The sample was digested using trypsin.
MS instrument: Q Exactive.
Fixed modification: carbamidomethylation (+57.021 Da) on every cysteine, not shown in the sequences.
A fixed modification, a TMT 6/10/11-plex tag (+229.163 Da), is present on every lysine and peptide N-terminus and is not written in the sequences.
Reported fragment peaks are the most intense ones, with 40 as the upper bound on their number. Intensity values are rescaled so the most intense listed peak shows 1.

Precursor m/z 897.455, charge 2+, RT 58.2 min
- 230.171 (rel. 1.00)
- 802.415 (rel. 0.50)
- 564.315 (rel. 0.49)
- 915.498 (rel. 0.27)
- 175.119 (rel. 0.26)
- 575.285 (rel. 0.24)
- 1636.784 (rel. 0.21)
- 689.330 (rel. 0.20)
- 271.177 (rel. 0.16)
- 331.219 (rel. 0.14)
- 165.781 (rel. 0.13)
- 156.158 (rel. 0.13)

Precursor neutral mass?
1792.895 Da, the result of (m/z minus 1.00728) times 2.

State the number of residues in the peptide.
Length: 13 residues.

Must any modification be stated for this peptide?
Negative.

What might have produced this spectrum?
1. TEDNLIAEDEFLR	99%

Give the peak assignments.
175.119: y1
564.315: y4
331.219: b1
575.285: b3
689.330: b4
802.415: b5
915.498: b6
271.177: y2-17
230.171: cleaved tag

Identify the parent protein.
Splicing factor 3A subunit 1 isoform X1 (sf3a1, A0AC58G8E2), residues 674 to 686.

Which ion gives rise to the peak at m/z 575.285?
m/z 575.285 is labelled b3, which refers to the first 3 residues (TED), charge 1+.

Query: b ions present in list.
b1, b3, b4, b5 and b6.

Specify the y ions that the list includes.
y1 and y4.